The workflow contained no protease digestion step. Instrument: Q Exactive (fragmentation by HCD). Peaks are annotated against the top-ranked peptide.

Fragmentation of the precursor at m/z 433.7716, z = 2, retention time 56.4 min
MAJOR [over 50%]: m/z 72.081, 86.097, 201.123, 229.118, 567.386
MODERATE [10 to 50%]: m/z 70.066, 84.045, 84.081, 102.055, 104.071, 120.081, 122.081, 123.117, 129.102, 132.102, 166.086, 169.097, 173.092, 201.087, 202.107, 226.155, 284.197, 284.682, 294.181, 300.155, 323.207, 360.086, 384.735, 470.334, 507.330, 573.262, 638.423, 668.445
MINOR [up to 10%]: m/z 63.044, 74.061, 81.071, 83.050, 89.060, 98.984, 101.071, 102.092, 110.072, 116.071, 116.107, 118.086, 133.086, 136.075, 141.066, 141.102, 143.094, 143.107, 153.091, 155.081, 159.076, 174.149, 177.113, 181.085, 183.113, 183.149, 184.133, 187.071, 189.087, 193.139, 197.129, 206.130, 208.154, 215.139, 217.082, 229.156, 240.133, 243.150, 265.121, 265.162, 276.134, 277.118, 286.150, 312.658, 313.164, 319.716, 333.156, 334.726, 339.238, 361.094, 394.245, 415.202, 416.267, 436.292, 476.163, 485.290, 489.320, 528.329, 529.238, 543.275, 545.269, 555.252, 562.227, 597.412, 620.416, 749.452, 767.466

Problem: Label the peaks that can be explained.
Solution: 132.102 [y1 +L], 470.334 [y4 +PKI], 567.386 [y5 +P], 284.197 [y5^2], 638.423 [y6 +A], 319.716 [y6^2], 767.466 [y7 +E], 229.118 [b2 +VE], 300.155 [b3 +A], 749.452 [y7-H2O], 201.123 [a2], 141.102 [int(AP-CO)], 169.097 [int(AP)], 173.092 [int(EA-CO)], 201.087 [int(EA)], 226.155 [int(PK)], 323.207 [int(PPK)], 339.238 [int(PKI)], 394.245 [int(APPK)], 436.292 [int(PPKI)], 70.066 [immonium P], 72.081 [immonium V], 84.045 [immonium E-H2O], 84.081 [immonium K-NH3], 86.097 [immonium L/I], 102.055 [immonium E]

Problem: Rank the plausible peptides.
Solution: VEAPPKIL
Confidence in the match: 99%